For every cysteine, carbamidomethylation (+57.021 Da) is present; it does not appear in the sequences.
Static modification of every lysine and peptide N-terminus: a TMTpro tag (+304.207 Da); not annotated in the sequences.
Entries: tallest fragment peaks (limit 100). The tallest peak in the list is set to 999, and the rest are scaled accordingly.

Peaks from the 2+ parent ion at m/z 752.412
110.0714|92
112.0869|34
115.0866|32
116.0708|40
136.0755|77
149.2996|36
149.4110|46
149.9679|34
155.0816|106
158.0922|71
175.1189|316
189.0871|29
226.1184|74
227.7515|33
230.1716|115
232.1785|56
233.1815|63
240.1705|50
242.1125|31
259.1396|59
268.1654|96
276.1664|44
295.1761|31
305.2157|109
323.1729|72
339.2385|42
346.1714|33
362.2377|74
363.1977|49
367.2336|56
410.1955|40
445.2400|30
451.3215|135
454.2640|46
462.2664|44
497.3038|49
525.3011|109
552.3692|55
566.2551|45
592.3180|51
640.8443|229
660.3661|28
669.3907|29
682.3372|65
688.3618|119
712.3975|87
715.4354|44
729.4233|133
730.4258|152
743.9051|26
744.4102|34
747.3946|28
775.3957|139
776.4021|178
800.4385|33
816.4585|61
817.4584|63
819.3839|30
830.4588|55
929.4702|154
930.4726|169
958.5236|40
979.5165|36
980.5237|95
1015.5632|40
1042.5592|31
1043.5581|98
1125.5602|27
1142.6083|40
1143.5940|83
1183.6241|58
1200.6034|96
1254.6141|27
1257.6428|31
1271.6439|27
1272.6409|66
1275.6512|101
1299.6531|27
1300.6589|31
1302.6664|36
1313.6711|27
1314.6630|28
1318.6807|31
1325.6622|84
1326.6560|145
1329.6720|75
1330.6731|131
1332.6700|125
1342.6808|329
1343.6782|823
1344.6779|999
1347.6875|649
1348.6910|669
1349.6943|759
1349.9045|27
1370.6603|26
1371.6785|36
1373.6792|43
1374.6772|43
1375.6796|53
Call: GYYSPGIVSTR, probability 99%
Formula: C62[13C]7H107N15[15N]2O20; Backbone bonds with an ion: 9 of 10; Taxon: Homo sapiens; Measured neutral mass: 1502.809 Da; Residues whose order the peaks leave open: P5-G6
Fragment ions:
175.1189 y1
276.1664 y2
363.1977 y3
462.2664 y4
729.4233 y7
816.4585 y8
979.5165 y9
362.2377 b1
525.3011 b2
688.3618 b3
775.3957 b4
929.4702 b6
1042.5592 b7
158.0922 y1-NH3
259.1396 y2-NH3
346.1714 y3-NH3
445.2400 y4-NH3
712.3975 y7-NH3
1125.5602 y10-NH3
497.3038 a2
660.3661 a3
747.3946 a4
743.9051 precursor-NH3++
112.0869 imm. R-NH3
136.0755 imm. Y
305.2157 whole tag
744.4102 precursor-NH3++ isotope
817.4584 y8 isotope
930.4726 b6 isotope

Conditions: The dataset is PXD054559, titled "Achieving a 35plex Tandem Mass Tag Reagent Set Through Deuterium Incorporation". Species of origin: Homo sapiens. Sample details: material: cells. Digestion of the proteins employed trypsin. Fragmented by HCD.